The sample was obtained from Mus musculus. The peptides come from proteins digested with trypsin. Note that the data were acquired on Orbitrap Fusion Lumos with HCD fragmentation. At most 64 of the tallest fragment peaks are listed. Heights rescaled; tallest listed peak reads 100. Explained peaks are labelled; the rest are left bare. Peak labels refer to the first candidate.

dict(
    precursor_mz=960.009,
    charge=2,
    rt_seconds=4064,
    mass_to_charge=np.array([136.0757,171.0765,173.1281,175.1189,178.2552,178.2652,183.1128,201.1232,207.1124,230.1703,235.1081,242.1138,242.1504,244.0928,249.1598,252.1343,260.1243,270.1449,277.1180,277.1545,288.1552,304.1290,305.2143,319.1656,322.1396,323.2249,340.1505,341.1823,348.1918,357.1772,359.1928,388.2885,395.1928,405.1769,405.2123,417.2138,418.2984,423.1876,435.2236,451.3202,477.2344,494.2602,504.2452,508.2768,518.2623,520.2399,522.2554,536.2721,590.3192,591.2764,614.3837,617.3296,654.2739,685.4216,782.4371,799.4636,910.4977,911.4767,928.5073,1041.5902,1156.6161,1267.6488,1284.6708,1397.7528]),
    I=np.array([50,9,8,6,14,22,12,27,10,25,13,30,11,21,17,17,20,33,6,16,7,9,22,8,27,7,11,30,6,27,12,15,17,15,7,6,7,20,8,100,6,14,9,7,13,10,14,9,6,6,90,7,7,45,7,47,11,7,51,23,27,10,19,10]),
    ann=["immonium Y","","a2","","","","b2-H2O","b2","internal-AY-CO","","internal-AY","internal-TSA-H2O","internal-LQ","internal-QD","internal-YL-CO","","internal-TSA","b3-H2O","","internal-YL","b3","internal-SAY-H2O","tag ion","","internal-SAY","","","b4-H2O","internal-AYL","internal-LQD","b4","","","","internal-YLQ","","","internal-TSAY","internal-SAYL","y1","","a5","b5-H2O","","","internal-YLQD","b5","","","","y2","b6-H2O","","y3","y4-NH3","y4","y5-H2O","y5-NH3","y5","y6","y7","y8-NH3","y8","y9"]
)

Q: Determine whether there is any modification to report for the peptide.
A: Yes. Present: a TMTpro tag on K14.

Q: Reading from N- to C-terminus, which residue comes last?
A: K (lysine).

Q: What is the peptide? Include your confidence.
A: VTSAYLQDIENAYK(tmtpro)
How sure: confident, 99%

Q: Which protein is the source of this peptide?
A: NADH dehydrogenase [ubiquinone] 1 alpha subcomplex subunit 10, mitochondrial (Ndufa10, Q99LC3), residues 229 to 242.

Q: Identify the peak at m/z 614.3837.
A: The signal at m/z 614.3837 is annotated y2: the last 2 residues (YK), charge 1+.

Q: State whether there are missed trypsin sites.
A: Zero missed sites.